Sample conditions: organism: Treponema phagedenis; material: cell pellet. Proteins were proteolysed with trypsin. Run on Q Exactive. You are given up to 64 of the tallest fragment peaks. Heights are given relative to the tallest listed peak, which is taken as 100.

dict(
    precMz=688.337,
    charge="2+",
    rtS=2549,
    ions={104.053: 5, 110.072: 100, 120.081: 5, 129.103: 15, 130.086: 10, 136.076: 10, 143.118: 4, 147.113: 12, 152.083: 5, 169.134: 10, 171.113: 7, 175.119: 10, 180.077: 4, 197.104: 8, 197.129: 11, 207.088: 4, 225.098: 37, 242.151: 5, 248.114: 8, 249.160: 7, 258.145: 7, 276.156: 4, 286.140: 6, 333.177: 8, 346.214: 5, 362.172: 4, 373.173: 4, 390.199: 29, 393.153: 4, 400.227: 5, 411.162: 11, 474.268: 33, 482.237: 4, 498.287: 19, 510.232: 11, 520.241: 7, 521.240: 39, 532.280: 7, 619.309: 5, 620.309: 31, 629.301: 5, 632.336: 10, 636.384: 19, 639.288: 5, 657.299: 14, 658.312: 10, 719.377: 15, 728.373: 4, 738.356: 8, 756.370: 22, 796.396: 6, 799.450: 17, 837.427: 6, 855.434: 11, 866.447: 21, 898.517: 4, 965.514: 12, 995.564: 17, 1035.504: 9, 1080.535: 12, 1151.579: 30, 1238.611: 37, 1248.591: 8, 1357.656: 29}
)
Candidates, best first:
* HSADVFVVMGGEK - very high
Mods: none; Backbone bonds with an ion: 12 of 12; Measured neutral mass: 1374.659 Da; Order not fixed by the main ion series: none
Explained peaks: M immonium at 104.053; H immonium at 110.072; F immonium at 120.081; y1-H2O at 129.103; y1-NH3 at 130.086; y1 at 147.113; a2 at 197.104; b2-H2O at 207.088; b2 at 225.098; y2-H2O at 258.145; y2 at 276.156; ADV internal at 286.140; y3 at 333.177; VFV internal at 346.214; DVF internal at 362.172; y4-NH3 at 373.173; y4 at 390.199; b4-H2O at 393.153; b4 at 411.162; a5 at 482.237; b5 at 510.232; y5 at 521.240; y6 at 620.309; a6 at 629.301; b6-H2O at 639.288; b6 at 657.299; y7 at 719.377; a7 at 728.373; b7-H2O at 738.356; b7 at 756.370; b8-H2O at 837.427; b8 at 855.434; y8 at 866.447; y9 at 965.514; y10 at 1080.535; y11 at 1151.579; y12 at 1238.611